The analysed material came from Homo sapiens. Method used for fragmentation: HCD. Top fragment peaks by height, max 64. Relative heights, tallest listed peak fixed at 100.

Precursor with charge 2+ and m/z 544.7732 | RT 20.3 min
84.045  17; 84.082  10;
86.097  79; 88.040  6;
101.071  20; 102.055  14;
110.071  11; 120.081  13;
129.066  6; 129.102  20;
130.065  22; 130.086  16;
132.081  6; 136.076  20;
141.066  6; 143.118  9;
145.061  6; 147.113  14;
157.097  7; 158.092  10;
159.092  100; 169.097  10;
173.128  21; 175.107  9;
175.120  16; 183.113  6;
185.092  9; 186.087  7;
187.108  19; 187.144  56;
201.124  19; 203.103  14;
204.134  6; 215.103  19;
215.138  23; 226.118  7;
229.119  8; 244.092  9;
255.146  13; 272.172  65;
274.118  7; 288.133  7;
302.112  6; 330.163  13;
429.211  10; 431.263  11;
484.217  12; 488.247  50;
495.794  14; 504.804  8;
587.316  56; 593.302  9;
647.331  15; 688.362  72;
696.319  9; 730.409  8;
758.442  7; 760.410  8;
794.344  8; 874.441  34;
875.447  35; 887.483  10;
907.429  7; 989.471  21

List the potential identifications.
VDWTVSEPR
Reliability: 99%
Other contenders: none close

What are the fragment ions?
84.05 → E-H2O immonium
88.04 → D immonium
102.06 → E immonium
158.09 → y1-NH3
159.09 → W immonium
173.13 → TV-CO internal
175.12 → y1
183.11 → TV-H2O internal
187.11 → a2
201.12 → TV internal
215.10 → b2
255.15 → y2-NH3
272.17 → y2
274.12 → DW-CO internal
288.13 → WT internal
302.11 → DW internal
429.21 → y7-NH3++
484.22 → b4-H2O
488.25 → y4
587.32 → y5
688.36 → y6
874.44 → y7
875.45 → y7 13C
989.47 → y8

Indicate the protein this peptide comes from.
Negative elongation factor C/D (NELFCD, Q8IXH7), residues 431 to 439.

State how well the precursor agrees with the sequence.
Since the calculated m/z is 544.7722, the error works out to +1.9 ppm.

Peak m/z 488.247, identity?
mz=488.247; ion=y4; description=the last 4 residues (SEPR), charge 1+